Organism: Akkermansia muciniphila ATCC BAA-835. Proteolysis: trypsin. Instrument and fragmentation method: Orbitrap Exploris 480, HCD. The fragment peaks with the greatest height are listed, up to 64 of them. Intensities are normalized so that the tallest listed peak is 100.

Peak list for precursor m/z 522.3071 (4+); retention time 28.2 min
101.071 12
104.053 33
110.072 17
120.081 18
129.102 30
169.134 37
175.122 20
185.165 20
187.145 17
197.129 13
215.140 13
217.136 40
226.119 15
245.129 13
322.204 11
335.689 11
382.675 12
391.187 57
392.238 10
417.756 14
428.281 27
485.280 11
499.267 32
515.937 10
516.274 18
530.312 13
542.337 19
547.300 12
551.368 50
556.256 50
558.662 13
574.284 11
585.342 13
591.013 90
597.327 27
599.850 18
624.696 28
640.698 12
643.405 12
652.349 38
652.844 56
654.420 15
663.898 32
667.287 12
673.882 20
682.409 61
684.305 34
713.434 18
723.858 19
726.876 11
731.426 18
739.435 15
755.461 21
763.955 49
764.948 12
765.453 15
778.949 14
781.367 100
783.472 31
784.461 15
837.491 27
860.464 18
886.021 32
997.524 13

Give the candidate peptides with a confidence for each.
ITTPFTVKDIDVLPSKRR, 99%

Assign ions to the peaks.
immonium F 120.081; y1 175.122; a2 187.145; b2-H2O 197.129; b2 215.140; y5 2+ 322.204; y7 2+ 428.281; y9 2+ 542.337; y14 3+ 558.662; y15 3+ 591.013; y10 2+ 599.850; y16 3+ 624.696; y5 643.405; y11 2+ 663.898; y12 2+ 713.434; y13 2+ 763.955; y14 2+ 837.491; y15 2+ 886.021

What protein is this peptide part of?
Lipoprotein (Amuc_1486, B2UL35), residues 89 to 106.